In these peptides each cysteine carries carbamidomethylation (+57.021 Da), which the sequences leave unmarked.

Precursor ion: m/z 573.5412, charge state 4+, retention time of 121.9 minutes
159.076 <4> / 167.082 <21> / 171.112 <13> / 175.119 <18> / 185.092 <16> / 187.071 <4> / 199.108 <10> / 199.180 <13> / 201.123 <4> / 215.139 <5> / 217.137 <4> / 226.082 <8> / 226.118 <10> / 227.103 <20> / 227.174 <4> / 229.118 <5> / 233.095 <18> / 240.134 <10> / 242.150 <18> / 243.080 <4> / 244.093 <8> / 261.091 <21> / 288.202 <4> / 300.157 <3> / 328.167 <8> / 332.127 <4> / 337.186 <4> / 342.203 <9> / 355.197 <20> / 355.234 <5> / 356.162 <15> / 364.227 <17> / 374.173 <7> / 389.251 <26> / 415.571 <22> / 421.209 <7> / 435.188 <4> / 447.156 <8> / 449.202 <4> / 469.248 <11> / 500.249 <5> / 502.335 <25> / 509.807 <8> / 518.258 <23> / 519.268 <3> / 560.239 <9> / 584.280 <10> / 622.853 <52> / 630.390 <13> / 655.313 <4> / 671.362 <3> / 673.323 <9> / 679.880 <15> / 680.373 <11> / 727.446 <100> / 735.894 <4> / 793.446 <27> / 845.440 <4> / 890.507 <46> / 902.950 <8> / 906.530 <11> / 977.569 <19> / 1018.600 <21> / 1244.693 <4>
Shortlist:
  EMLLDAMENPEKYPQLTIR (confidence 99%)
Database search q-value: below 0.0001
Assignments: 159.076 DA-CO internal, 175.119 y1, 187.071 DA internal, 199.108 PE-CO internal, 199.180 LL-CO internal, 201.123 LD-CO internal, 215.139 LT internal, 226.082 EN-H2O internal, 226.118 PQ internal, 227.103 PE internal, 227.174 LL internal, 229.118 LD internal, 233.095 a2, 242.150 QL internal, 243.080 b2-H2O, 244.093 EN internal, 261.091 b2, 288.202 y2, 300.157 LDA internal, 332.127 AME internal, 337.186 PEK-H2O internal, 342.203 LLD internal, 355.197 PEK internal, 356.162 b3-H2O, 364.227 y6^2, 374.173 b3, 389.251 y3, 415.571 y10^3, 421.209 EKY internal, 447.156 DAME internal, 469.248 b4-H2O, 502.335 y4, 509.807 y8^2, 518.258 PEKY internal, 584.280 b5-H2O, 622.853 y10^2, 630.390 y5, 655.313 b6-H2O, 671.362 y11-NH3^2, 673.323 b6, 679.880 y11^2, 727.446 y6, 845.440 y14^2, 890.507 y7, 902.950 y15^2, 1018.600 y8, 1244.693 y10

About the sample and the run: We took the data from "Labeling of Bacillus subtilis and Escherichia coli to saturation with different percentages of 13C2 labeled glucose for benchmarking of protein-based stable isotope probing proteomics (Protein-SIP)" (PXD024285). Species listed for the study: Escherichia coli and Bacillus subtilis subsp. subtilis 6051-HGW. Sample details: strain: K12; material: cells; medium: M9 minimal medium with glucose; treatment: glucose-2-13C labeling; dose: 0% 13C2 glucose (natural abundance). Digestion of the proteins employed trypsin. Instrument: Q Exactive Plus; fragmentation: HCD.